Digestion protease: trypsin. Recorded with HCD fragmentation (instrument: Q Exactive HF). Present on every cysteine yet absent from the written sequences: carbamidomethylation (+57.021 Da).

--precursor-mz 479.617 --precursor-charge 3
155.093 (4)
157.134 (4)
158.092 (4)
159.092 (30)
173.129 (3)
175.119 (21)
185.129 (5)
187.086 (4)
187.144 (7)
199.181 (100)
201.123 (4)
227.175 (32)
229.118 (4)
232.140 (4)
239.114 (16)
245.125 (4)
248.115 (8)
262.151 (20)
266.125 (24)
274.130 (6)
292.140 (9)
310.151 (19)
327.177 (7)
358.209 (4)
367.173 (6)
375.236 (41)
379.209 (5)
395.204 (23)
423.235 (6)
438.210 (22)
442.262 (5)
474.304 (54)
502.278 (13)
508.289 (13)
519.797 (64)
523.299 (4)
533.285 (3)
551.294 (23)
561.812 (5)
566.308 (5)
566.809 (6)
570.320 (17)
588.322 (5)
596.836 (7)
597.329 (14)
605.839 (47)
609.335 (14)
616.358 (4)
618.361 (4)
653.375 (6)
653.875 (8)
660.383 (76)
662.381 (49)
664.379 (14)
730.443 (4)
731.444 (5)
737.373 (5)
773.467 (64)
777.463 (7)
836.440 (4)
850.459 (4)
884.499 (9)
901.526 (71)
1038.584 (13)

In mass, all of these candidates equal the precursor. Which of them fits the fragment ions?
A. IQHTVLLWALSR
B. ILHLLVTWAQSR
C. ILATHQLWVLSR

C. Ion matches (b and y): 5 for A, 5 for B and 15 for C.

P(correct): 99%
Fragment matches: internal LA-28 157.134, y1-17 158.092, Imm-W 159.092, internal LS-28 173.129, y1 175.119, internal LA 185.129, a2 199.181, internal LS 201.123, b2 227.175, internal TH 239.114, y2-17 245.125, y2 262.151, internal HQ 266.125, internal ATH-18 292.140, internal ATH 310.151, y3-17 358.209, internal THQ 367.173, y3 375.236, internal LATH 423.235, internal ATHQ 438.210, y7-18^2+ 442.262, y4 474.304, y8^2+ 519.797, b9-17^2+ 523.299, y9-17^2+ 561.812, y9^2+ 570.320, y10-18^2+ 596.836, y10-17^2+ 597.329, y10^2+ 605.839, y11-18^2+ 653.375, y11-18^2+ M+1 653.875, y5 660.383, y11^2+ 662.381, b6 664.379, y6 773.467, b7 777.463, y7-17 884.499, y7 901.526, y8 1038.584
Likely co-fragmented peptide: IQHDFWTIYGR, 3+, precursor 479.24. Ions: y2 232.140, b3 379.209, y3 395.204, y4 508.289, y5 609.335